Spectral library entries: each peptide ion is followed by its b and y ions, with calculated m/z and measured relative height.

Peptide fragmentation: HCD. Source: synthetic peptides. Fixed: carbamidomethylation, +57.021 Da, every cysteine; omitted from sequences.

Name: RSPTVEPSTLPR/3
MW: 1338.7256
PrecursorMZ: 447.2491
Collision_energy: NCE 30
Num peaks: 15
175.119 3 y_1
193.132 1 y_3++
221.624 1 b_4++
244.140 2 b_2
271.158 1 b_5++
272.172 13 y_2
335.698 35 y_6++
385.256 8 y_3
442.241 36 b_4
486.303 20 y_4
541.309 56 b_5
573.336 37 y_5
583.314 6 b_11++
670.388 100 y_6
799.431 4 y_7

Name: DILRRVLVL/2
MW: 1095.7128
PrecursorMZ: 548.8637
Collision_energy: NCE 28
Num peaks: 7
132.102 11 y_1
229.118 4 b_2
231.170 10 y_2
433.782 8 b_7++
434.808 5 y_7++
483.316 16 b_8++
491.350 100 y_8++

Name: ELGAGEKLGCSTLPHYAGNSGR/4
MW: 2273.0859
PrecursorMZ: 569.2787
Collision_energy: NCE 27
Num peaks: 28
175.119 1 y_1
243.134 9 b_2
300.155 1 b_3
420.542 1 y_12+++
431.202 3 y_8++
433.215 1 y_4
473.886 2 y_13+++
479.728 24 y_9++
490.237 4 y_5
536.270 5 y_10++
561.274 9 y_6
573.286 12 y_16+++
586.794 4 y_11++
616.300 6 y_17+++
630.310 17 y_12++
635.307 87 y_18+++
658.829 3 b_13++
658.987 14 y_19+++
677.994 100 y_20+++
685.352 1 b_7
710.325 5 y_13++
715.688 4 y_21+++
724.337 9 y_7
738.836 14 y_14++
795.378 8 y_15++
859.426 2 y_16++
861.396 2 y_8
958.449 7 y_9

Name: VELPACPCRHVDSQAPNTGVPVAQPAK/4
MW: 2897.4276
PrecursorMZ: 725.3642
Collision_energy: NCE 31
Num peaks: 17
147.113 6 y_1
218.150 1 y_2
229.118 20 b_2
315.203 20 y_3
342.202 4 b_3
355.713 54 y_7++
514.298 14 y_5
613.367 7 y_6
670.323 2 b_6
678.316 2 b_18+++
710.420 100 y_7
717.834 2 b_12++
825.380 6 b_14++
860.898 24 b_15++
966.446 10 b_17++
1045.481 18 b_19++
1095.015 5 b_20++

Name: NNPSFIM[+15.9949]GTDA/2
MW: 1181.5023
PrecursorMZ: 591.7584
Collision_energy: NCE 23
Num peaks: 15
205.082 100 y_2
229.093 98 b_2
306.130 11 y_3
363.151 46 y_4
413.178 17 b_4
510.186 99 y_5
560.246 30 b_5
623.271 44 y_6
673.330 84 b_6
770.339 9 y_7
820.366 69 b_7
877.387 12 b_8
954.424 53 y_9
978.435 35 b_9
1093.462 15 b_10

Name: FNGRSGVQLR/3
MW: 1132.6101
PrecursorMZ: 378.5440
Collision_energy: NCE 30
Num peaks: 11
175.119 32 y_1
262.119 1 b_2
288.203 6 y_2
416.262 12 y_3
436.757 45 y_8++
480.257 7 b_9++
493.778 100 y_9++
515.330 1 y_4
572.352 6 y_5
619.295 1 b_6
659.383 10 y_6

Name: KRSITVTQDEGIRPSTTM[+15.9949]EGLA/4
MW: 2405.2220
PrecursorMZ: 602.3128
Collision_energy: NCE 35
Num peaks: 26
203.139 48 y_2
285.203 10 b_2
343.221 9 b_6++
393.745 15 b_7++
457.775 29 b_8++
515.288 100 b_9++
556.972 10 b_15+++
579.809 44 b_10++
586.367 14 b_5
590.655 31 b_16+++
596.306 34 y_11++
608.320 13 b_11++
624.338 58 b_17+++
664.862 12 b_12++
673.349 13 b_18+++
685.436 44 b_6
716.364 18 b_19+++
735.371 20 b_20+++
742.913 59 b_13++
786.483 14 b_7
834.955 14 b_15++
885.479 48 b_16++
936.003 51 b_17++
1009.520 30 b_18++
1029.569 11 b_9
1102.552 16 b_20++

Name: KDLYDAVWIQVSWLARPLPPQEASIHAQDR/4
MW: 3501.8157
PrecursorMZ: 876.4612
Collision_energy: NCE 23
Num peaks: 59
175.119 45 y_1
244.129 25 b_2
313.654 50 y_5++
357.213 27 b_3
413.712 19 y_7++
418.204 11 y_3
449.230 20 y_8++
489.242 41 y_4
496.248 8 b_8++
513.752 7 y_9++
520.271 16 y_14+++
520.277 16 b_4
552.790 10 b_9++
616.819 25 b_10++
626.300 76 y_5
626.307 76 y_11++
635.304 40 b_5
666.353 17 b_11++
674.834 100 y_12++
706.341 23 b_6
709.869 11 b_12++
724.715 9 y_19+++
739.385 26 y_6
757.738 17 y_20+++
779.902 24 y_14++
800.424 35 y_21+++
805.409 82 b_7
826.417 49 y_7
838.119 26 y_22+++
857.953 13 y_15++
859.451 28 b_14++
869.464 9 b_22+++
893.471 60 y_16++
894.970 10 b_15++
897.454 25 y_8
900.145 38 y_23+++
933.168 15 y_24+++
950.013 37 y_17++
956.847 22 y_25+++
973.020 32 b_16++
991.488 56 b_8
1005.534 24 b_26+++
1021.547 26 b_17++
1026.496 25 y_9
1043.053 32 y_18++
1049.544 16 y_27+++
1078.089 95 b_18++
1086.569 91 y_19++
1087.239 18 y_28+++
1104.572 41 b_9
1110.242 19 b_29+++
1125.581 7 y_29+++
1136.103 32 y_20++
1200.133 50 y_21++
1232.631 22 b_10
1239.171 15 b_21++
1251.608 22 y_11
1256.675 18 y_22++
1348.660 8 y_12

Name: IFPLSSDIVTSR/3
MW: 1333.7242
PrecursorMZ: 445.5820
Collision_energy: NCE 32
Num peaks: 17
175.119 17 y_1
231.637 4 y_4++
261.160 19 b_2
262.151 4 y_2
358.213 7 b_3
363.199 71 y_3
462.267 100 y_4
471.297 4 b_4
537.793 6 y_10++
558.329 6 b_5
575.351 34 y_5
645.361 10 b_6
690.378 10 y_6
760.388 6 b_7
864.442 31 y_8
873.472 3 b_8
977.526 5 y_9